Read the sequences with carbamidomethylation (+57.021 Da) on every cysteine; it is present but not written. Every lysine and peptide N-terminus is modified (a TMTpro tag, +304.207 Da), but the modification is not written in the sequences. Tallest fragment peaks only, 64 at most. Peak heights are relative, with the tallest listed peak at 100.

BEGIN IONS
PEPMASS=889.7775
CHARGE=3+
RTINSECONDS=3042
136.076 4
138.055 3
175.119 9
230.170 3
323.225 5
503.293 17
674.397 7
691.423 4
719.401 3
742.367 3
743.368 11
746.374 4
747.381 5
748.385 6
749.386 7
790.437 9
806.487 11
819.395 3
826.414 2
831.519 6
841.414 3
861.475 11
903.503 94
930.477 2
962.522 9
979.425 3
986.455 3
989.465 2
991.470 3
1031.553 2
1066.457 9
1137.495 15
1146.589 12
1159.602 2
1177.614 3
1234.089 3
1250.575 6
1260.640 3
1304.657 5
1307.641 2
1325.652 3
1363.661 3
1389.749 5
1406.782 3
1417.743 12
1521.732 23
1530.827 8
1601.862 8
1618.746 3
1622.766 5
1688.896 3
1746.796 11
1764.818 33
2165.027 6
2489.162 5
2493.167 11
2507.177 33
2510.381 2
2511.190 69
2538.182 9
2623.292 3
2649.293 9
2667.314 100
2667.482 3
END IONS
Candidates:
1. MVRPN(deam)QDGTLIASCSNDQTVR, 0.99
PTMs: deamidation on N5
Mass error: +1.1 ppm
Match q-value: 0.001
Protein match: Platelet-activating factor acetylhydrolase IB subunit alpha (Pafah1b1, P63004)
Residues: 239-259
Organism: Rattus norvegicus
Measured neutral mass: 2666.311 Da
Residues the ladder does not order: M1-R3, P4-N5, G8-T9, S15-D17, Q18-V20
Labelled peaks:
ion	m/z
y1	175.119
y4	503.293
y7	819.395
y8	979.425
y9	1066.457
y10	1137.495
y11	1250.575
y12	1363.661
y14	1521.732
y16	1764.818
b3	691.423
b5	903.503
b6	1031.553
b7	1146.589
b9	1304.657
b10	1417.743
b11	1530.827
b12	1601.862
b13	1688.896
b17	2165.027
y15-H2O	1618.746
y16-H2O	1746.796
b3-NH3	674.397
a10	1389.749
prec	2667.314

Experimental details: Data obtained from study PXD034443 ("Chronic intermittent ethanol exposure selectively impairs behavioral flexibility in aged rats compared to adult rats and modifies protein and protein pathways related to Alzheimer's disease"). This one is from Rattus norvegicus. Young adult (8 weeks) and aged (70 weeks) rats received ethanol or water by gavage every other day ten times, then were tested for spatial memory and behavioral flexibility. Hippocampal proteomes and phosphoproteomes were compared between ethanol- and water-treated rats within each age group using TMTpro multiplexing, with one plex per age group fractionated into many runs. The sample: material: hippocampus; time: young adult (8 weeks old at start); tmt mix: ethanol gavage and water gavage rats; fraction: 20. enzyme=trypsin. Instrument | Q Exactive HF.